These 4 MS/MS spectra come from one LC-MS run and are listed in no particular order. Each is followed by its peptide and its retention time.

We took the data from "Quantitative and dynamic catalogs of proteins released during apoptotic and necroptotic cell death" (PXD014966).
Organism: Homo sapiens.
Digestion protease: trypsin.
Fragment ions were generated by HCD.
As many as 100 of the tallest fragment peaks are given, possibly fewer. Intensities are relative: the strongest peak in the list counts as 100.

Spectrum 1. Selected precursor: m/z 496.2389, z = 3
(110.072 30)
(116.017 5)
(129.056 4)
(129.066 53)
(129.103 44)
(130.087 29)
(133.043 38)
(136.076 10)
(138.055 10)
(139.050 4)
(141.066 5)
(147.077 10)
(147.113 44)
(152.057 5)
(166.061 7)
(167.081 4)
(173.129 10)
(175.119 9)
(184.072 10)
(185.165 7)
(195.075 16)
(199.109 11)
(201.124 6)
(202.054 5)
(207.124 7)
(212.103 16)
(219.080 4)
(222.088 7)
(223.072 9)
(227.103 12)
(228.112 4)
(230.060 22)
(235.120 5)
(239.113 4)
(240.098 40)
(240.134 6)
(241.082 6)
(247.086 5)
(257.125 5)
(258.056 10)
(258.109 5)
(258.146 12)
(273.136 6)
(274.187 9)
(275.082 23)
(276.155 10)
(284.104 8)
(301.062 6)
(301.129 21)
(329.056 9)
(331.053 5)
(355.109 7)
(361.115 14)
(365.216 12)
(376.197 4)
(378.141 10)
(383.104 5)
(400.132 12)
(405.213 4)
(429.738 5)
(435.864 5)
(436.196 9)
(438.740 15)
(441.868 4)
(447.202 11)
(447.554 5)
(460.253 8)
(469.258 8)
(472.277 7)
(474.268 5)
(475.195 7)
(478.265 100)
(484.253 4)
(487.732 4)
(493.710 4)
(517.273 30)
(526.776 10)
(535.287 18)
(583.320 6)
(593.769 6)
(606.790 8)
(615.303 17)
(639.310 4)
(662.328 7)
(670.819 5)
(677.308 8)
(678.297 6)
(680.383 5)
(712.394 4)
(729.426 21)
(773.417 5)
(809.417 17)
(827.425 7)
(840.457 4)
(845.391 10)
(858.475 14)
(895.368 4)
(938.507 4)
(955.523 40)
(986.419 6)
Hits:
#1 EQC(+57.02)NPETRPVEK	0.99
Explained peaks: 129.103: y1-H2O | 130.087: y1-NH3 | 133.043: C(cam) immonium | 147.113: y1 | 240.098: b2-H2O | 241.082: b2-NH3 | 258.109: b2 | 258.146: y2-H2O | 276.155: y2 | 365.216: y6^2 | 400.132: b3-H2O | 429.738: y7^2 | 469.258: y8-H2O^2 | 472.277: y4 | 478.265: y8^2 | 484.253: int(PETR) | 526.776: y9-NH3^2 | 535.287: y9^2 | 606.790: y10-NH3^2 | 615.303: y10^2 | 670.819: y11-NH3^2 | 712.394: y6-NH3 | 729.426: y6 | 840.457: y7-H2O | 858.475: y7 | 955.523: y8
Eluted at 13.9 min

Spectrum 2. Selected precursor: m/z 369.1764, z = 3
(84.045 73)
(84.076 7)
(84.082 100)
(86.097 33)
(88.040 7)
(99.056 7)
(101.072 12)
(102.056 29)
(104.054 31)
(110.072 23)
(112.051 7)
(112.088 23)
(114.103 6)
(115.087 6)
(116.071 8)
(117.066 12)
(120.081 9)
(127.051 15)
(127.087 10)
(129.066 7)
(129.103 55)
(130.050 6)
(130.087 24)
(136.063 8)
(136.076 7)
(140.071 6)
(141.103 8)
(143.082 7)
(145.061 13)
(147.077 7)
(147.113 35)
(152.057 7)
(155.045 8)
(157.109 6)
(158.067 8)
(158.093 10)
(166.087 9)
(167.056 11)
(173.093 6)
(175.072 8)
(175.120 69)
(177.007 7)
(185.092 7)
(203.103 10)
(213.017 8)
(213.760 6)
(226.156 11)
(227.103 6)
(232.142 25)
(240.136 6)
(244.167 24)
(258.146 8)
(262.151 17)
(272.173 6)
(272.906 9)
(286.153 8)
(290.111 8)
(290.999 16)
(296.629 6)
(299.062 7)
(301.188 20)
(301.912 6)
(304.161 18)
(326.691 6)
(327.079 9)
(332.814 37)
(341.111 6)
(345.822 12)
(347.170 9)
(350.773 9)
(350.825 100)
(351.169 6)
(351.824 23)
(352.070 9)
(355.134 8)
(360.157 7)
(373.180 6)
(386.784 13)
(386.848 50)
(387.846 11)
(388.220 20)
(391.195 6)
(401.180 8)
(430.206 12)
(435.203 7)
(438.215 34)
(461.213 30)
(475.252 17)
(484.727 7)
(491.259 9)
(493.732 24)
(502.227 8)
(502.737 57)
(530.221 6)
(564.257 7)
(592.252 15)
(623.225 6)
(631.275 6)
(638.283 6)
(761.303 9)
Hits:
#1 TERDESSGPK	0.99
Explained peaks: 84.045: E-H2O immonium | 84.082: K-NH3 immonium | 88.040: D immonium | 102.056: E immonium | 112.088: R-NH3 immonium | 129.103: y1-H2O | 130.087: y1-NH3 | 147.113: y1 | 203.103: a2 | 226.156: y2-H2O | 244.167: y2 | 301.188: y3 | 388.220: y4 | 438.215: y8^2 | 475.252: y5 | 493.732: y9-H2O^2 | 502.227: b4 | 502.737: y9^2 | 631.275: b5
Eluted at 2.7 min

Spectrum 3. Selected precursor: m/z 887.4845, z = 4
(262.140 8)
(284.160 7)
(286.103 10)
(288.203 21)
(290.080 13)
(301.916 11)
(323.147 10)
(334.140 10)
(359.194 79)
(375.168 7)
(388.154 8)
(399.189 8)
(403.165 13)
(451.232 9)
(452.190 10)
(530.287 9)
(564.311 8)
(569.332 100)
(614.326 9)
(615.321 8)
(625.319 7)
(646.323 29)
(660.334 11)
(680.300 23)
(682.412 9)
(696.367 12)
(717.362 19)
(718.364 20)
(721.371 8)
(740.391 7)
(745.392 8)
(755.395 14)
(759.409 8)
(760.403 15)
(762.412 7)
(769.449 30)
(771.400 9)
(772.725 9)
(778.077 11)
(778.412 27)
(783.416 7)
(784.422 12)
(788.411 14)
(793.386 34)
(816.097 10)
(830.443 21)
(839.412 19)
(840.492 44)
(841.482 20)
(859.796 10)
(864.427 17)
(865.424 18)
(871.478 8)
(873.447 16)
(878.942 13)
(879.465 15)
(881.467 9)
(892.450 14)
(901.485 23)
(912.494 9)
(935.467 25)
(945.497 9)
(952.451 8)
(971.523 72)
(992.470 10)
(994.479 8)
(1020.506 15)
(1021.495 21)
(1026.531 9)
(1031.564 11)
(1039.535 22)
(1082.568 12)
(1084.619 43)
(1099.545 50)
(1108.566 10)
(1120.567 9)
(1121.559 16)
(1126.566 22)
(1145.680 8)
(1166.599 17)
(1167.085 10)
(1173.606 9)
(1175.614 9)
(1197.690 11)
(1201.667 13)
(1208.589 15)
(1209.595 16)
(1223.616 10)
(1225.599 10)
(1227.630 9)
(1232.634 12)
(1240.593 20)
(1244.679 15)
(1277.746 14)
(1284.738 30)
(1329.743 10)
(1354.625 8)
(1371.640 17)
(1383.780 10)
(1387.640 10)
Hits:
#1 ANHEEVLAAGKQAAQKLEQFVSILMASIPLPDK	0.99
Explained peaks: 262.140: y2 | 323.147: b3 | 359.194: y3 | 452.190: b4 | 569.332: y5 | 660.334: b13^2 | 680.300: b6 | 682.412: y6 | 769.449: y7 | 793.386: b7 | 840.492: y8 | 864.427: b8 | 865.424: b8 13C | 871.478: y24^3 | 935.467: b9 | 971.523: y9 | 992.470: b10 | 1082.568: b20^2 | 1084.619: y10 | 1120.567: b11 | 1166.599: b22-H2O^2 | 1167.085: b22-NH3^2 | 1175.614: b22^2 | 1197.690: y11 | 1223.616: b23-NH3^2 | 1284.738: y12 | 1383.780: y13
Eluted at 99.2 min

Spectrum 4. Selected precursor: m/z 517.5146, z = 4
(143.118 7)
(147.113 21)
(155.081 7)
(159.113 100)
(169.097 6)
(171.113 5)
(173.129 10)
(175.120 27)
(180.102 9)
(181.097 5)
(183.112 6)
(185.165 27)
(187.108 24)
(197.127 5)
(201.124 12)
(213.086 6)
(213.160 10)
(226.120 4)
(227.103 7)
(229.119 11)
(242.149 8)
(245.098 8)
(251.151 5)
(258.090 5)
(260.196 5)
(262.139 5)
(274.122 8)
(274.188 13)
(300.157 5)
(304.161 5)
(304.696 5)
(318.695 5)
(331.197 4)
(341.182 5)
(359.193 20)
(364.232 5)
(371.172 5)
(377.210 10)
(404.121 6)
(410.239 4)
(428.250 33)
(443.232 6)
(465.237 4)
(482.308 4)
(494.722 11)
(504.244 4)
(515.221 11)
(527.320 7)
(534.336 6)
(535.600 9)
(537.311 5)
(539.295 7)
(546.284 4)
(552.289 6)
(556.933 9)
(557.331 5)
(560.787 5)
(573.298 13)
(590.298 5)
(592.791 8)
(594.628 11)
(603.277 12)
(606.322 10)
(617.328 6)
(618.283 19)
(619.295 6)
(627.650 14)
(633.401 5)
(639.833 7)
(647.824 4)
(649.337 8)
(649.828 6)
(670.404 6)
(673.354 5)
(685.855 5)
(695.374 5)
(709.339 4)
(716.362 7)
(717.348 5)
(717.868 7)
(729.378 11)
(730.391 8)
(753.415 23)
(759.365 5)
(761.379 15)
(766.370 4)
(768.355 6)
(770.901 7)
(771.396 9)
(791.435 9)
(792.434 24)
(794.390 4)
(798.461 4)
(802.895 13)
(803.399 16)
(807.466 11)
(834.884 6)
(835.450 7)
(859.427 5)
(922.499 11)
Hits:
#1 SVVLM(+15.99)SHLGRPDGVPM(+15.99)PDK	0.99
Explained peaks: 147.113: y1 | 159.113: a2 | 169.097: b2-H2O | 180.102: y3^2 | 187.108: b2 | 262.139: y2 | 341.182: y3-H2O | 359.193: y3 | 556.933: y15^3 | 592.791: y11^2 | 594.628: y16^3 | 603.277: y5 | 627.650: y17^3 | 649.337: y12^2 | 695.374: y7-CH4SO | 717.868: y13^2 | 729.378: y14-CH4SO^2 | 759.365: y7 | 761.379: y14^2
Eluted at 52.7 min